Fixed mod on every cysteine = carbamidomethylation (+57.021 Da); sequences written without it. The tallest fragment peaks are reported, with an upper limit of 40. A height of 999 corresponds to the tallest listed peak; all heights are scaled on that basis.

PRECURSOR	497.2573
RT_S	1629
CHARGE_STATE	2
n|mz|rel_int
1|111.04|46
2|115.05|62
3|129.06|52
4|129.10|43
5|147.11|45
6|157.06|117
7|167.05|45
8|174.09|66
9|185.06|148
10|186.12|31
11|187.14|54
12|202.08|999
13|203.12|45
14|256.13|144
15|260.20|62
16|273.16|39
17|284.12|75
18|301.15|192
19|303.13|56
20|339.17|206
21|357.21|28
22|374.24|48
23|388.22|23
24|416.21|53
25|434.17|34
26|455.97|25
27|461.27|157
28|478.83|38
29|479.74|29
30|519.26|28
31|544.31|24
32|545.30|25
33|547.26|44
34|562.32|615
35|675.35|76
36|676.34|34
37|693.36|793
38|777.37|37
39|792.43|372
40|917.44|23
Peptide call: SNVMTSNLK (confidence 99%)
Modified residues: none; Chemical formula: C40H72N12O15S; Error: +4.0 ppm; Share of listed intensity explained: 78%; Bond coverage: 7 of 8; Organism: Homo sapiens
Peak labels:
ion	m/z
y1-H2O	129.10
y1	147.11
a2	174.09
b2-NH3	185.06
b2	202.08
y2	260.20
a3	273.16
b3-NH3	284.12
b3	301.15
internal TSN	303.13
y3-NH3	357.21
y3	374.24
internal TSNL	416.21
internal MTSN	434.17
y4	461.27
y5-H2O	544.31
y5-NH3	545.30
y5	562.32
y6-H2O	675.35
y6	693.36
y7	792.43

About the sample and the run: The material is from Homo sapiens. Dissociation method: HCD.